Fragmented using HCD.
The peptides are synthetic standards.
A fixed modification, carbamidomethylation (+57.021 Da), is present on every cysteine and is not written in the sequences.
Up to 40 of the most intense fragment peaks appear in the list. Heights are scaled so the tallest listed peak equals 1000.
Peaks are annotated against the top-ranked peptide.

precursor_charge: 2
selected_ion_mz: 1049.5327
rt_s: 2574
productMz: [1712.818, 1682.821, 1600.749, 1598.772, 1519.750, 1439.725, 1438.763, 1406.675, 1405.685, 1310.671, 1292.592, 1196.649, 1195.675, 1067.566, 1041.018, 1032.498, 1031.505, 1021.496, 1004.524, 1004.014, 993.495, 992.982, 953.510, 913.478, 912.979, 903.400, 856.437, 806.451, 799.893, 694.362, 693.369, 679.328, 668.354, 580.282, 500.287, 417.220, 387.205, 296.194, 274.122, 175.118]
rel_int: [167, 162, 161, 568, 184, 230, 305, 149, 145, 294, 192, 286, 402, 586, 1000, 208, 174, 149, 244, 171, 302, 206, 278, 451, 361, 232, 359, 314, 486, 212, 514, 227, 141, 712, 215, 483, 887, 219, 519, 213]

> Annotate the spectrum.
175.12  y1
274.12  b2
387.21  b3
417.22  y3
500.29  b4
580.28  y4
693.37  y5
799.89  y12 2+
806.45  y6
856.44  y13 2+
903.40  b7
912.98  y14 2+
913.48  y14 2+ isotope
953.51  y7
992.98  y15 2+
1031.51  b8
1041.02  p-NH3 2+
1067.57  y8
1195.68  y9
1292.59  b10
1310.67  y10
1405.69  b11
1438.76  y11
1598.77  y12

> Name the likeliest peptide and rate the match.
LCLLCQDKNFLLYNQR, confident, 99%

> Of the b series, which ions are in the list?
b2, b3, b4, b7, b8, b10 and b11.

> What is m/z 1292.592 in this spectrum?
The signal at m/z 1292.592 corresponds to b10, namely the first 10 residues (LCLLCQDKNF), charge 1+.